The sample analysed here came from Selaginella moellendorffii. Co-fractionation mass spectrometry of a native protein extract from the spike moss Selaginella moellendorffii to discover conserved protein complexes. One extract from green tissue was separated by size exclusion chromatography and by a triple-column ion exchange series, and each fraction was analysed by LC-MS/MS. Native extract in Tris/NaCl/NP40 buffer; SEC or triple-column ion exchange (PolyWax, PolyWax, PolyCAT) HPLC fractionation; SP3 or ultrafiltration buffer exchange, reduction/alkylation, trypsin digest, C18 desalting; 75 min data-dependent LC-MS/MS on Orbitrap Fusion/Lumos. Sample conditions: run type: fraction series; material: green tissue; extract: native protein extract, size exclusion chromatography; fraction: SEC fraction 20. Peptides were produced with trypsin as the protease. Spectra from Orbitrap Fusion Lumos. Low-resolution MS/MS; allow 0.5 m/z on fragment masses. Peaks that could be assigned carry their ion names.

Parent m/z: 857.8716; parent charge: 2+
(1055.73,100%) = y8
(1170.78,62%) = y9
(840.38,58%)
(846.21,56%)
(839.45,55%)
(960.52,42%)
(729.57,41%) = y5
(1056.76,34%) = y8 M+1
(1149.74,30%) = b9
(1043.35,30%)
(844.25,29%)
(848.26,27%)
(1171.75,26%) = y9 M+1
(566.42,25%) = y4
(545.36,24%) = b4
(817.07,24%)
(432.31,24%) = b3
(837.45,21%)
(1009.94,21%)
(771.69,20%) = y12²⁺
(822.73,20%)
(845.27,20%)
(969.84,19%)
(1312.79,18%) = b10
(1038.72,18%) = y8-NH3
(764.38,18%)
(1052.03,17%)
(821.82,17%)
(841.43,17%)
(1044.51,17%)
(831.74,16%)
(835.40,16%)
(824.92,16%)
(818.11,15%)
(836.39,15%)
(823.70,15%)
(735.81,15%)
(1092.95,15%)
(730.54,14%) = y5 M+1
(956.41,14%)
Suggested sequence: (ac)-MEELDPTQYYNNR
How sure: confident
Other possibilities: none found
Calculated mass: 1713.7305 Da; Precursor mass error: -1.1 ppm; Share of listed intensity explained: 41%; Backbone bonds with an ion: 7 of 12; Order taken from the database: P6-Q8, N11-R13